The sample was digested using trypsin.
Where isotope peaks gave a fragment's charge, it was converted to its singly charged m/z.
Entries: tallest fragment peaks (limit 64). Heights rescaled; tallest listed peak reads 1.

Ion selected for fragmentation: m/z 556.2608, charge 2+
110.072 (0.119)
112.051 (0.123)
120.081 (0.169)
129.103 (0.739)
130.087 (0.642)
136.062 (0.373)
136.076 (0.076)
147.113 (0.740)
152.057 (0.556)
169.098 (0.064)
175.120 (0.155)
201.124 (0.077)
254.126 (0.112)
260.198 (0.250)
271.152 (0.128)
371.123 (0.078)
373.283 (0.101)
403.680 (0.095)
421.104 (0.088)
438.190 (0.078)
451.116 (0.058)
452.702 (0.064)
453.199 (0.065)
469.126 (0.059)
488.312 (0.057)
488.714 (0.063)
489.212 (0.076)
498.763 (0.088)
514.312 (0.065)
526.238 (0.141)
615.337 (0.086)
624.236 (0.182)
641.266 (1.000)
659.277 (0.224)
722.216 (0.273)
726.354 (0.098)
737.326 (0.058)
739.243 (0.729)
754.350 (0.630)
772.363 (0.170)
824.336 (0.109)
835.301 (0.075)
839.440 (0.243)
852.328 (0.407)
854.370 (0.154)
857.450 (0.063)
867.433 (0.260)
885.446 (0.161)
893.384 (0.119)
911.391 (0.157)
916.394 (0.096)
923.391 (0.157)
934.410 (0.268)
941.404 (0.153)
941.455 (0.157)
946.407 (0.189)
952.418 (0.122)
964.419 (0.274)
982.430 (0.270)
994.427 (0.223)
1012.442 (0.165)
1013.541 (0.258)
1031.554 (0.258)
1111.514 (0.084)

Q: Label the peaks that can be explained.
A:
y(1) +K	147.113
y(2) +L	260.198
y(3) +L	373.283
y(4) +D	488.312
b(2) +NR	271.152
b(6)	739.243
b(7) +L	852.328
y(1)-H2O	129.103
y(1)-NH3	130.087
b(2)-NH3	254.126
b(5)-H3PO4	526.238
b(6)-H3PO4	641.266
b(6)-NH3	722.216
b(7)-H3PO4	754.350
b(7)-NH3	835.301
b(8)-H3PO4	867.433
a(7)	824.336
precursor	1111.514

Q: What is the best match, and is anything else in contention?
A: NRS(+79.97)ADDLLK [confident]

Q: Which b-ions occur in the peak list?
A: b2, b6 and b7.

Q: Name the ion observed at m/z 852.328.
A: The m/z 852.328 peak is b(7), meaning the first 7 residues (NRSADDL), charge 1+.